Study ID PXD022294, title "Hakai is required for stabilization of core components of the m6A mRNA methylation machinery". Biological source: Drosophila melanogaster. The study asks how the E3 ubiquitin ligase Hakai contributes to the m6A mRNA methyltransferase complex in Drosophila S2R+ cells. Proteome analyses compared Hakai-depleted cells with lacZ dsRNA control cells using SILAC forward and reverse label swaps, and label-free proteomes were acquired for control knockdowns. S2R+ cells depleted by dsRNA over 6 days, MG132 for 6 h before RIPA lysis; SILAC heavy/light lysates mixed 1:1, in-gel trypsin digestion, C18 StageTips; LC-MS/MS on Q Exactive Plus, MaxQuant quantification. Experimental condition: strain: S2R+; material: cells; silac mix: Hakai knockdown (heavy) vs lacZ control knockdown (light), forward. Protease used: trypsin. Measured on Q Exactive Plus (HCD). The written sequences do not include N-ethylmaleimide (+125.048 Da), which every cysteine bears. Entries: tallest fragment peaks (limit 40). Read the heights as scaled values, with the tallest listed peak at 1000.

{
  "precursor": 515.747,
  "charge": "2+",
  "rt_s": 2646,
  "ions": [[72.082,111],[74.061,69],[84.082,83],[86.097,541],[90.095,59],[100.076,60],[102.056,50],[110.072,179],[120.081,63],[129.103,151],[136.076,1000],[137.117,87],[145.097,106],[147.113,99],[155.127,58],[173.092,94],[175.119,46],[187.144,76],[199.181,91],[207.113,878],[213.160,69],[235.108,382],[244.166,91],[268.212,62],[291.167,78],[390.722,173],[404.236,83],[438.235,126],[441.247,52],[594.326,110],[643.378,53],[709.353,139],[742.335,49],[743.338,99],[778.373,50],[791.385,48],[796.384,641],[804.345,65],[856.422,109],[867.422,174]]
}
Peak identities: 136.076 -> Imm-Y, 207.113 -> a2, 796.384 -> y8, 235.108 -> b2, 867.422 -> y9, 129.103 -> y1-H2O, 709.353 -> y7, 438.235 -> y4, 72.082 -> Imm-V, 594.326 -> y6, 147.113 -> y1, 84.082 -> Imm-K-NH3, 291.167 -> y3, 120.081 -> Imm-F, 778.373 -> y8-H2O
Peptide: YASN[Deamidated]GVFGSK
Match confidence: confident, 99%
Explained intensity: 62%
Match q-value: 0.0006
Species: Drosophila melanogaster
Precursor neutral mass: 1029.479 Da
Order taken from the database: G5-V6, G8-S9